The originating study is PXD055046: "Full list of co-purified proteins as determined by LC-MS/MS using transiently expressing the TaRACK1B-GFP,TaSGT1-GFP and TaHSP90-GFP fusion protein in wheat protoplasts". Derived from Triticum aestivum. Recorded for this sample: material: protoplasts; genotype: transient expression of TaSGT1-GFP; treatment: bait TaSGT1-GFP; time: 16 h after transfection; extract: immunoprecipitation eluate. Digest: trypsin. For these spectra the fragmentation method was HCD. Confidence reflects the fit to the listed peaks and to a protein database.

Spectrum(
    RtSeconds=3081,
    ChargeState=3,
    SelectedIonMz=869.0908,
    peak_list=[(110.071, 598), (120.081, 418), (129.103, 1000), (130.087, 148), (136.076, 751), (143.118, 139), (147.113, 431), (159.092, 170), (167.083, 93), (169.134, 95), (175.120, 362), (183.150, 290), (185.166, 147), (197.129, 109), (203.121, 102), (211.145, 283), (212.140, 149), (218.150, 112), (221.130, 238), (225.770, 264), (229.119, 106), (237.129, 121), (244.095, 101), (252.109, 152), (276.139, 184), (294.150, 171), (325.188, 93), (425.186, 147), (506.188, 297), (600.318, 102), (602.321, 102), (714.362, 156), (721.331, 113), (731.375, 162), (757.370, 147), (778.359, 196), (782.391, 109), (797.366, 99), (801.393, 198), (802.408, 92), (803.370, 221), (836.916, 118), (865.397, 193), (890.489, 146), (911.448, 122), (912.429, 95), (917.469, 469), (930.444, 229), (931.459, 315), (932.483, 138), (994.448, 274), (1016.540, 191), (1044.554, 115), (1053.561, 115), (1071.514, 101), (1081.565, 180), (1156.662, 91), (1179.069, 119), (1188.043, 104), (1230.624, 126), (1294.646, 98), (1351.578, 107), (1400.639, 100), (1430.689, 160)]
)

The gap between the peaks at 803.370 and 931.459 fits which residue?
The two peaks differ by 128.089; this matches lysine (K), residue mass 128.095.

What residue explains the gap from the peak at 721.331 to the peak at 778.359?
The peaks are 57.028 apart, matching glycine (G) with residue mass 57.021.

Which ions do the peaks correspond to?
{"147.113": "y1", "294.150": "y2", "425.186": "y3", "721.331": "y7", "778.359": "y8", "865.397": "y9", "994.448": "y10", "1351.578": "y13", "276.139": "b2", "506.188": "b4", "803.370": "b7", "931.459": "b8", "129.103": "y1-18", "130.087": "y1-17", "600.318": "y6-64", "714.362": "y8-64", "801.393": "y9-64", "930.444": "y10-64", "212.140": "b2-64"}

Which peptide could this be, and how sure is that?
* M(ox)KDDPSLKPILDEIESGGPAAMM(ox)K [high]
* M(ox)KDDPSLKPILDEIESGGPAAM(ox)MK [very low]
The doubt is over which residue is modified.

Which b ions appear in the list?
b2, b4, b7 and b8.